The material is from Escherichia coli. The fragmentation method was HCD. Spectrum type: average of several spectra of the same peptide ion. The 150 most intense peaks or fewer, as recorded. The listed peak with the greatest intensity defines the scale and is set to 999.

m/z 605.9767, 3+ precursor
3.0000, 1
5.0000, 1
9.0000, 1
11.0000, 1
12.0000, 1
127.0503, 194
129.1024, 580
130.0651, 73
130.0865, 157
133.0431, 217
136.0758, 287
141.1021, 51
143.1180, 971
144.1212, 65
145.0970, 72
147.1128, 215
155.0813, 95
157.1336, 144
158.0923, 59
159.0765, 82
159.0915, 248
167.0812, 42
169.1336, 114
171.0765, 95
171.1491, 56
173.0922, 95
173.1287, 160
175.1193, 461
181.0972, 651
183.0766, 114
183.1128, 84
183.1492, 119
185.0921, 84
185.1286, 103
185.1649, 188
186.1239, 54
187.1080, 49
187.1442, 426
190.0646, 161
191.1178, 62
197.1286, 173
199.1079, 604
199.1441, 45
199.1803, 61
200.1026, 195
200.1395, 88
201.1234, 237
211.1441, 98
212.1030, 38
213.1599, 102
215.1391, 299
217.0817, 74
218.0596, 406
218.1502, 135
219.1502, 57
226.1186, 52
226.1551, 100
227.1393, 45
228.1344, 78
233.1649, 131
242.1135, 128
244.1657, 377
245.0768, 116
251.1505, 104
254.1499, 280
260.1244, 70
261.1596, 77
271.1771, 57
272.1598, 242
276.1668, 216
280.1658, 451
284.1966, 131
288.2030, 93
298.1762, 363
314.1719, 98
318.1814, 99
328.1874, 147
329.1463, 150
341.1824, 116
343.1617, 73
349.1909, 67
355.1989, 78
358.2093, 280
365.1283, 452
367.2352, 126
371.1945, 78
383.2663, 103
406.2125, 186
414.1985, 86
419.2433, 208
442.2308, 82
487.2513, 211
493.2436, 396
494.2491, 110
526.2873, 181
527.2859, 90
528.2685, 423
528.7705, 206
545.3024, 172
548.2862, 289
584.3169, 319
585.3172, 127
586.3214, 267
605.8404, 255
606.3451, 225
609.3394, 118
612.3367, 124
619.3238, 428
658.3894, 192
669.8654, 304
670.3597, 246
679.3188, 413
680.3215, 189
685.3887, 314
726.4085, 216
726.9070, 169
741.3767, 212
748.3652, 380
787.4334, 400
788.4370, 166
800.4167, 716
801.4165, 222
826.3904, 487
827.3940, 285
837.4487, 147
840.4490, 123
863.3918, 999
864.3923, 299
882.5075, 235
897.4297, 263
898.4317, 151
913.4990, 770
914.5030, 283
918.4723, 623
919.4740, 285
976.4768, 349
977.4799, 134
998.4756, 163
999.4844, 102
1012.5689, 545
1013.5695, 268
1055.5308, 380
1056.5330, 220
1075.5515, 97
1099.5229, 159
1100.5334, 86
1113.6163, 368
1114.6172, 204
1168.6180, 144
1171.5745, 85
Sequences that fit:
- AQELGIEVIDEAEMLR - 0.99
Backbone bonds with an ion: 13 of 15
Residues the ladder does not order: A1-Q2, G5-I6
Peak identities: 863.3918 (y7), 175.1193 (y1), 619.3238 (y5), 748.3652 (y6), 976.4768 (y8), 864.3923 (y7 isotope), 548.2862 (y4), 741.3767 (b7), 419.2433 (y3), 200.1026 (b2), 329.1463 (b3), 328.1874 (internal-VID), 977.4799 (y8 isotope), 284.1966 (internal-LGI), 612.3367 (b6), 840.4490 (b8), 183.0766 (b2-NH3), 1075.5515 (y9), 288.2030 (y2), 442.2308 (b4), 371.1945 (internal-QEL), 158.0923 (y1-NH3), 271.1771 (y2-NH3)